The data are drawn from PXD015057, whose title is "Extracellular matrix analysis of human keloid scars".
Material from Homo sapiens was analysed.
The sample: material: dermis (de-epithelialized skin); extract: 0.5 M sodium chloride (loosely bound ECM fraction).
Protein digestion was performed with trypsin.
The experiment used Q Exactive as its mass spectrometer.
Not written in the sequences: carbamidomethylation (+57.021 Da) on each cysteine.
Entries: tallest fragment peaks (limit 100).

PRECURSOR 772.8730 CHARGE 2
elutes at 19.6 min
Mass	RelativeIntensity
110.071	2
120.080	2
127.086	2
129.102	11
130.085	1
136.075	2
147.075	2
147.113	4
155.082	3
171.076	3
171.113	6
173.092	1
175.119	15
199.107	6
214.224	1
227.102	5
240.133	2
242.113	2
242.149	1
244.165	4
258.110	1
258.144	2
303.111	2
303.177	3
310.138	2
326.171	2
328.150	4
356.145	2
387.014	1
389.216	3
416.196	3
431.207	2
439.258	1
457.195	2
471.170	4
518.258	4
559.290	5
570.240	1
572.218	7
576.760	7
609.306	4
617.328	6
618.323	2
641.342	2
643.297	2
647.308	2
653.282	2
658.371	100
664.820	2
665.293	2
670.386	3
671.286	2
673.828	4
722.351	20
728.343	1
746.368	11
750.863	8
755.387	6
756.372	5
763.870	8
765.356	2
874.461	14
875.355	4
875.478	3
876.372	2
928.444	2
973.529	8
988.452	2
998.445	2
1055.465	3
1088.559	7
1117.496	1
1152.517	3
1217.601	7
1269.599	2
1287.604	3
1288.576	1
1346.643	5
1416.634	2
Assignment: TPEEDVKEVEVDR
Reliability: 99%
Next best: none found
Monoisotopic mass: 1543.7366 Da
Bonds covered: 11 of 12
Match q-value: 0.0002
Measured neutral mass: 1543.731 Da
Residues the ladder does not order: V11-D12
Ion assignments: 171.113 = a2 | 175.119 = y1 | 199.107 = b2 | 310.138 = b3-H2O | 328.150 = b3 | 356.145 = int PEE | 389.216 = y3 | 457.195 = b4 | 471.170 = int PEED | 518.258 = y4 | 570.240 = int PEEDV | 572.218 = b5 | 609.306 = y10++ | 617.328 = y5 | 643.297 = a6 | 653.282 = b6-H2O | 664.820 = y11-H2O++ | 671.286 = b6 | 673.828 = y11++ | 722.351 = y12++ | 746.368 = y6 | 763.870 = parent-H2O++ | 874.461 = y7 | 973.529 = y8 | 1088.559 = y9 | 1217.601 = y10 | 1346.643 = y11